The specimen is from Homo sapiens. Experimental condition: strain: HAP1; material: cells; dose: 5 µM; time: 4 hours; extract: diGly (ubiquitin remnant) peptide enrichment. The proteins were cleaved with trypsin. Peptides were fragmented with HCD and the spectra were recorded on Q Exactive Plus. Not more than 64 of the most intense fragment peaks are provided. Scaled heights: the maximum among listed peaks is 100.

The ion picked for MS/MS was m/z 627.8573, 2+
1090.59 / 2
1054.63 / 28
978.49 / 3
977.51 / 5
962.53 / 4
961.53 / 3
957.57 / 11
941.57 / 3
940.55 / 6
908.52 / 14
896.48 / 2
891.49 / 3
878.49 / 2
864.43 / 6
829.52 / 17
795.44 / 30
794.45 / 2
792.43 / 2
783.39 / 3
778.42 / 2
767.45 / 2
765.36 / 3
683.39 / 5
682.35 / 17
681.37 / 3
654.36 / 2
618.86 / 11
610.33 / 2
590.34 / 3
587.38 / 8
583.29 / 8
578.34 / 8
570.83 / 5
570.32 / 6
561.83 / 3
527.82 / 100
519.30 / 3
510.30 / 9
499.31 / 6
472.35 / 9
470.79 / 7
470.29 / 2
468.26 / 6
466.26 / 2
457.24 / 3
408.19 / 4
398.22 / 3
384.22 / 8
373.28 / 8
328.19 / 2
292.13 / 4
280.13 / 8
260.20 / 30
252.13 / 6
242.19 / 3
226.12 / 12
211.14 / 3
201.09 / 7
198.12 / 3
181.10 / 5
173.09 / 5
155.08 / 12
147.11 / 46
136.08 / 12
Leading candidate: [Acetyl]-GTPQK[GG]DVIIK
Est. probability: 99%
Modifications: acetylation on the N-terminus and a diglycine remnant of ubiquitin on K5
Precursor mass error: +1.7 ppm
Intensity explained: 75%
Cleavages seen: 9 of 9
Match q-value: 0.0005
Source protein: Geranylgeranyl transferase type-2 subunit beta (RABGGTB, P53611)
Measured neutral mass: 1253.700 Da
Order not shown by the fragments: none
Peak annotations:
1090.59 / 2 <b(9)-18>
1054.63 / 28 <y(8)>
978.49 / 3 <b(8)-17>
977.51 / 5 <b(8)-18>
962.53 / 4 <n/a>
961.53 / 3 <n/a>
957.57 / 11 <y(7)>
941.57 / 3 <n/a>
940.55 / 6 <y(7)-17>
908.52 / 14 <n/a>
896.48 / 2 <n/a>
891.49 / 3 <n/a>
878.49 / 2 <n/a>
864.43 / 6 <b(7)-18>
829.52 / 17 <y(6)>
795.44 / 30 <internal PQK[GG]DVI>
794.45 / 2 <n/a>
792.43 / 2 <n/a>
783.39 / 3 <n/a>
778.42 / 2 <n/a>
767.45 / 2 <n/a>
765.36 / 3 <b(6)-18>
683.39 / 5 <n/a>
682.35 / 17 <internal PQK[GG]DV>
681.37 / 3 <n/a>
654.36 / 2 <n/a>
618.86 / 11 <prec-18^2>
610.33 / 2 <n/a>
590.34 / 3 <n/a>
587.38 / 8 <y(5)>
583.29 / 8 <internal PQK[GG]D>
578.34 / 8 <y(9)^2>
570.83 / 5 <n/a>
570.32 / 6 <internal K[GG]DVI>
561.83 / 3 <n/a>
527.82 / 100 <y(8)^2>
519.30 / 3 <y(8)-17^2>
510.30 / 9 <n/a>
499.31 / 6 <n/a>
472.35 / 9 <y(4)>
470.79 / 7 <n/a>
470.29 / 2 <y(7)-18^2>
468.26 / 6 <internal PQK[GG]>
466.26 / 2 <n/a>
457.24 / 3 <internal K[GG]DV>
408.19 / 4 <b(4)-18>
398.22 / 3 <n/a>
384.22 / 8 <n/a>
373.28 / 8 <y(3)>
328.19 / 2 <internal DVI>
292.13 / 4 <n/a>
280.13 / 8 <b(3)-18>
260.20 / 30 <y(2)>
252.13 / 6 <n/a>
242.19 / 3 <y(2)-18>
226.12 / 12 <internal PQ>
211.14 / 3 <n/a>
201.09 / 7 <b(2)>
198.12 / 3 <internal PQ-28>
181.10 / 5 <n/a>
173.09 / 5 <a(2)>
155.08 / 12 <n/a>
147.11 / 46 <y(1)>
136.08 / 12 <n/a>